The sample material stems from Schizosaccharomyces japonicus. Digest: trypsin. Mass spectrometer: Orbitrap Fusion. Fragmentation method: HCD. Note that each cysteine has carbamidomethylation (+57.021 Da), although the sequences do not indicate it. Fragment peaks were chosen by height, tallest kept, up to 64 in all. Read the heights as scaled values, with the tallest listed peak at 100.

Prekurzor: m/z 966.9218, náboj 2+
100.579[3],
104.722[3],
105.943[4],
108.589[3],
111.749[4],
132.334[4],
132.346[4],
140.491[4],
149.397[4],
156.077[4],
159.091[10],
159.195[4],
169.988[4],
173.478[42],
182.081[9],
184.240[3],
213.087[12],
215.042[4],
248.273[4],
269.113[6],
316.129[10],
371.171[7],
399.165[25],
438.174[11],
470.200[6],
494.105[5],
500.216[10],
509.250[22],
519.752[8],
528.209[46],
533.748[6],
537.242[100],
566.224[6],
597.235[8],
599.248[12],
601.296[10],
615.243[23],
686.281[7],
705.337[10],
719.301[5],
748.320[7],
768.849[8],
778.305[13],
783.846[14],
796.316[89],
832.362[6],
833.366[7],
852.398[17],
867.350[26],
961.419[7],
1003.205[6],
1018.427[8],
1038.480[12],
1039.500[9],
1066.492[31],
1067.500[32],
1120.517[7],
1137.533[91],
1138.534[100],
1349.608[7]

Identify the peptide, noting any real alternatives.
GQDHVPAFDVAPDWESY
Confidence in the match: secure, 99%

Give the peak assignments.
b5 = 537.242; b11 isotope = 1138.534; b11 = 1137.533; y6 = 796.316; internal-PDWE = 528.209; b10 isotope = 1067.500; b10 = 1066.492; y7 = 867.350; internal-PDW = 399.165; internal-PDWES = 615.243; a5 = 509.250; b8 = 852.398; y6-H2O = 778.305; internal-PD = 213.087; b4 = 438.174; immonium W = 159.091; internal-PAFDVA = 601.296; b7 = 705.337; internal-WE = 316.129; y1 = 182.081; b13 = 1349.608; b11-NH3 = 1120.517; y2 = 269.113; b10^2 = 533.748; internal-APDW = 470.200; y4-H2O = 566.224

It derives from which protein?
Translation elongation factor EF-1 gamma subunit (SJAG_02017, B6JZH7), residues 352 to 368.